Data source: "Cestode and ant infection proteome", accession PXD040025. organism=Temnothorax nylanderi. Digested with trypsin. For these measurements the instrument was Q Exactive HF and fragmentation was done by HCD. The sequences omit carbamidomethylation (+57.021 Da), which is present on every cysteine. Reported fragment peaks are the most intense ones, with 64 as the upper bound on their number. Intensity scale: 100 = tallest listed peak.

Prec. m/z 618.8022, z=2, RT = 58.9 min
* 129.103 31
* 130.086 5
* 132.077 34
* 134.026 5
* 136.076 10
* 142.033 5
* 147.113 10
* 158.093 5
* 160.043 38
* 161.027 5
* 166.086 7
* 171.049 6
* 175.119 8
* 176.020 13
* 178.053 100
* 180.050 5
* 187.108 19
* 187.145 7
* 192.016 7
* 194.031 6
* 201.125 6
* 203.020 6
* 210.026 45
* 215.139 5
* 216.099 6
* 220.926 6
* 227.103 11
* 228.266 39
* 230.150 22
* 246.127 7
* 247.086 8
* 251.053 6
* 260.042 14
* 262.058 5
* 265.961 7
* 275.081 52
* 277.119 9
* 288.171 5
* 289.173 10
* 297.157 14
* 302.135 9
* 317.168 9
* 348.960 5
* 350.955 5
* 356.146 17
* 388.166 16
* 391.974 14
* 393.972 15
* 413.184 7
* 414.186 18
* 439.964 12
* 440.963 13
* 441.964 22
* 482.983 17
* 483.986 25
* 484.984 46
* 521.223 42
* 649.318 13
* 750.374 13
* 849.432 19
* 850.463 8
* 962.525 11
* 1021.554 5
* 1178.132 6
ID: NCIVTKPEEF
Estimated confidence: secure, 99%
Formula: C54H85N13O18S; Monoisotopic mass: 1235.5856 Da; Precursor error: +3.4 ppm; Intensity explained: 19%; Precursor neutral mass: 1235.590 Da; Cleavage: one end was not made by the enzyme; Order taken from the database: N1-C2, P7-E9
Labelled peaks:
m/z 166.086: y1
m/z 247.086: a2
m/z 275.081: b2
m/z 277.119: y2-H2O
m/z 388.166: b3
m/z 521.223: y4
m/z 649.318: y5
m/z 750.374: y6
m/z 849.432: y7
m/z 962.525: y8